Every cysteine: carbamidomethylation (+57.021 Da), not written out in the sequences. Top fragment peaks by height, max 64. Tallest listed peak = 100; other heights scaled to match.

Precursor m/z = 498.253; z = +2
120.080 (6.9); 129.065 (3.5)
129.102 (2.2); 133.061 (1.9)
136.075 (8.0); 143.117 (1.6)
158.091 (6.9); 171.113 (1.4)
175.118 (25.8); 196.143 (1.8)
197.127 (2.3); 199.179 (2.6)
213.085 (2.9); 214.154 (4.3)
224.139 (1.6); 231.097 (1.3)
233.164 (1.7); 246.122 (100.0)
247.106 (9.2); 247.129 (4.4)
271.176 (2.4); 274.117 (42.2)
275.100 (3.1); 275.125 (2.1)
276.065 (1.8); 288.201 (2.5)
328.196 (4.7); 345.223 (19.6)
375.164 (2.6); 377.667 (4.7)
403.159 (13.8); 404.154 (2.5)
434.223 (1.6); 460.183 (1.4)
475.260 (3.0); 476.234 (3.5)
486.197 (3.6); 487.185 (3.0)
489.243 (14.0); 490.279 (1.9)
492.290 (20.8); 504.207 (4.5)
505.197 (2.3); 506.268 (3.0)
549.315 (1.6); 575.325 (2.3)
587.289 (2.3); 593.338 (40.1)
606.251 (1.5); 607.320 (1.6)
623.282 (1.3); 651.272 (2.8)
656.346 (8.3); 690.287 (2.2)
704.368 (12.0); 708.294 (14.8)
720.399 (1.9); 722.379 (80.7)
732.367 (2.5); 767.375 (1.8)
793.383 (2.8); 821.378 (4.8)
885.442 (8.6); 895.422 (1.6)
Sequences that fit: no reliable match
Observed mass: 994.491 Da

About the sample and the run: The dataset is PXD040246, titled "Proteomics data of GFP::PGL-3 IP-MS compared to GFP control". The sample analysed here came from Caenorhabditis elegans. Sample details: material: embryos; treatment: heat stress (26 °C); extract: GFP-Trap immunoprecipitation. Digestion enzyme: trypsin. Fragmentation was carried out by HCD, with Orbitrap Exploris 480 as the instrument.